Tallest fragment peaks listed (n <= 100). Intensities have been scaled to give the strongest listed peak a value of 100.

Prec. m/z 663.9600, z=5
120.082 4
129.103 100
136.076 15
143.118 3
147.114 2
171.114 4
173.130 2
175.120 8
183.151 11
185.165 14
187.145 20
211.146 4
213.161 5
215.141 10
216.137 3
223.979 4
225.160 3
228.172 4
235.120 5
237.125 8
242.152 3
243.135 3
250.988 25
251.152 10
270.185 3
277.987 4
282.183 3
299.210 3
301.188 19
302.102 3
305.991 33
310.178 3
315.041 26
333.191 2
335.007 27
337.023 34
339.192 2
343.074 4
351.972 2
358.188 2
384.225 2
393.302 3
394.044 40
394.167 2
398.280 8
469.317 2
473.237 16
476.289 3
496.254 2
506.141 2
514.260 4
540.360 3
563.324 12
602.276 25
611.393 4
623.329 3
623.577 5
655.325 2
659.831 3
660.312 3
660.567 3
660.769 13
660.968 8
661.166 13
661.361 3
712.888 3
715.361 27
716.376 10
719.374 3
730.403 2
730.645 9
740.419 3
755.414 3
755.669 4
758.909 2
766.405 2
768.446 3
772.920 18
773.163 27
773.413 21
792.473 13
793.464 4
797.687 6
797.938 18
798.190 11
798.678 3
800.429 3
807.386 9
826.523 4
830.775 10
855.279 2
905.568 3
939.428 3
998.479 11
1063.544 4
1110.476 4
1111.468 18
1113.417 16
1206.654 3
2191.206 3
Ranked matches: {"KVAVAAASKPHVEIRQDGDQFYIKTSTTVR": "90%"}
Elemental formula: C146H239N43O45
Theoretical neutral mass: 3314.7735 Da
Precursor mass error: -3.0 ppm
Explained intensity: 13%
Backbone bonds with an ion: 11 of 29
Ion assignments: 175.120 y1 +R; 476.289 y4 +TTV; 563.324 y5 +S; 792.473 y7 +KT; 830.775 y21(3+); 228.172 b2 +KV; 299.210 b3 +A; 398.280 b4 +V; 469.317 b5 +A; 540.360 b6 +A; 611.393 b7 +A; 826.523 b9 +SK; 807.386 y14-NH3(2+); 211.146 b2-NH3; 282.183 b3-NH3; 905.568 b10-H2O; 660.567 parent-NH3(5+); 120.082 F immonium; 136.076 Y immonium

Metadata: Organism(s): Homo sapiens. The enzyme used for digestion was trypsin. Peptide fragmentation: HCD.